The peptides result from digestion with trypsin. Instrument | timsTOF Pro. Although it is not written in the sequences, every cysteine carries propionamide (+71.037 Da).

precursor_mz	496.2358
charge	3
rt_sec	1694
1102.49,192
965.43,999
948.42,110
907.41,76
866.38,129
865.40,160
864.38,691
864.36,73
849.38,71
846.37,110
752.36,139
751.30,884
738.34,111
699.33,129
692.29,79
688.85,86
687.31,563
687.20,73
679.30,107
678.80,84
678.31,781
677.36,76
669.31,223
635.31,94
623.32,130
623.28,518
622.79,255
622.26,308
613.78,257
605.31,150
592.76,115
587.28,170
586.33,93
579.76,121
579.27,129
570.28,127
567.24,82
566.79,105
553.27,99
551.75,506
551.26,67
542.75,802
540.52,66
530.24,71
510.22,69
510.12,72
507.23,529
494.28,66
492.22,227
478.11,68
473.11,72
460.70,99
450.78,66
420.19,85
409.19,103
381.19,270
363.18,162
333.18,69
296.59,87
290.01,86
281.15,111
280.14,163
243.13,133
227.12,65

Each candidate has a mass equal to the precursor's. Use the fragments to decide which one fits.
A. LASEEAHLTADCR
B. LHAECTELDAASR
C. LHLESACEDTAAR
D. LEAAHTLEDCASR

Chosen: D (LEAAHTLEDCASR).

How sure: 99%
Peak identities:
243.13  b2
280.14  AAH internal
507.23  y4
542.75  y9-H2O²⁺
551.75  y9²⁺
587.28  y10²⁺
605.31  b6-H2O
613.78  y11-H2O²⁺
622.26  y5
622.79  y11²⁺
623.32  b6
678.31  y12-H2O²⁺
678.80  y12-NH3²⁺
679.30  y12-NH3²⁺ M+1
687.31  y12²⁺
751.30  y6
846.37  y7-H2O
864.38  y7
965.43  y8
1102.49  y9